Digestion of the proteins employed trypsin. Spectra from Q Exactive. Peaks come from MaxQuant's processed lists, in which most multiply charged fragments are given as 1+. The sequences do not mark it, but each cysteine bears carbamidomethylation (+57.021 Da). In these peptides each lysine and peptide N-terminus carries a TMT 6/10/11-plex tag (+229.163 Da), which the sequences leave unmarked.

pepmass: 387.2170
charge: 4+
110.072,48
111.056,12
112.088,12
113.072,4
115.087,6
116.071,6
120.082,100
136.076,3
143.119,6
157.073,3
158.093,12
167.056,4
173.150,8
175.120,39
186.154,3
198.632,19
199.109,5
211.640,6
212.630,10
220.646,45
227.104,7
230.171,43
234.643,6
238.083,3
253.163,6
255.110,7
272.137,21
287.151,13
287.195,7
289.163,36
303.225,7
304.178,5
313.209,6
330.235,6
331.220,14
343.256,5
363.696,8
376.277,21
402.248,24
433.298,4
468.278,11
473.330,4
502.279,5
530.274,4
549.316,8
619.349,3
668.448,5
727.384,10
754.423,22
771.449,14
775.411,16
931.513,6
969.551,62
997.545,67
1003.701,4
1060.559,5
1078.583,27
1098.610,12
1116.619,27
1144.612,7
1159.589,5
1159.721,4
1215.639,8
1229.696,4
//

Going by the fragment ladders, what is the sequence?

The precursor m/z of 387.2170 at charge 4+ translates to a neutral mass of 1544.839 Da.

y series, C-terminal residue first, counted from water plus a proton (19.018):
y1 175.120: +156.102 = R
y2 289.163: +114.043 = N
y3 402.248: +113.085 = L/I
y4 549.316: +147.068 = F
y6 775.411: +226.095 = a gap, perhaps E + P
y7 931.513: +156.102 = R
y8 1078.583: +147.070 = F
y9 1215.639: +137.056 = H
Subtracting the last y ion from MH+: 330.21 = T with the terminal +229.16

b series, N-terminal residue first, counted from a proton (1.007):
b1 331.220: +330.213 = T with the terminal +229.16
b2 468.278: +137.058 = H
b4 771.449: +303.171 = a gap, perhaps F + R
b6 997.545: +226.096 = a gap, perhaps E + P
b7 1144.612: +147.067 = F
Last b -> MH+ - H2O (whole peptide): 383.22 = unidentified residues

The steps fix THFR[gap 226.096]FLNR, where a mass stands for residues that they leave open. L = Leu or Ile.

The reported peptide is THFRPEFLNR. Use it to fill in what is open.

226.096: PE, 226.095 by calculation
Its calculated mass is 1544.841 Da, and the precursor gives 1544.839.

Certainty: very strong, 99%
Assigned peaks: 175.12 -> y1+ +R, 289.16 -> y2+ +N, 402.25 -> y3+ +L, 549.32 -> y4+ +F, 775.41 -> y6+ +PE, 931.51 -> y7+ +R, 1078.58 -> y8+ +F, 1215.64 -> y9+ +H, 331.22 -> b1+ +T, 468.28 -> b2+ +H, 234.64 -> b2++, 771.45 -> b4+ +FR, 997.55 -> b6+ +PE, 1144.61 -> b7+ +F, 158.09 -> y1-NH3+, 272.14 -> y2-NH3+, 754.42 -> b4-NH3+, 303.23 -> a1+, 969.55 -> a6+, 1116.62 -> a7+, 199.11 -> int. PE-CO, 227.10 -> int. PE, 304.18 -> int. FR, 530.27 -> int. FRPE, 110.07 -> H immonium, 112.09 -> R-NH3 immonium, 120.08 -> F immonium, 230.17 -> intact tag